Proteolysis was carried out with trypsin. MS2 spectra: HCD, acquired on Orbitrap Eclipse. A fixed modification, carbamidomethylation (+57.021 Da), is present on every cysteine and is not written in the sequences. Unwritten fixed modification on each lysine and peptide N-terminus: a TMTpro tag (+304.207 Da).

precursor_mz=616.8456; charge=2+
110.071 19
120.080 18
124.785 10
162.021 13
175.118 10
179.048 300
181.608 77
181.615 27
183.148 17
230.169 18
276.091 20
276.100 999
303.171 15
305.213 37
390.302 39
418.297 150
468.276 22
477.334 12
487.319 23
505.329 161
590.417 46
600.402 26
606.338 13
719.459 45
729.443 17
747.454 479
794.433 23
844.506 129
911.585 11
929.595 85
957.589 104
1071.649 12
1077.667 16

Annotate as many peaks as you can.
276.10 y2+, 747.45 b4+, 179.05 y1+, 505.33 b2+, 418.30 b1+, 844.51 b5+, 957.59 b6+, 929.60 a6+, 590.42 a3+, 719.46 a4+, 390.30 a1+, 305.21 tag ion, 600.40 b3-H2O+, 487.32 b2-H2O+, 729.44 b4-H2O+, 477.33 a2+

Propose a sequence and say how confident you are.
1. LSLEPLPC	very high

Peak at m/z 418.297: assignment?
The ion at m/z 418.297 is b1+, corresponding to the first residue (L), charge 1+.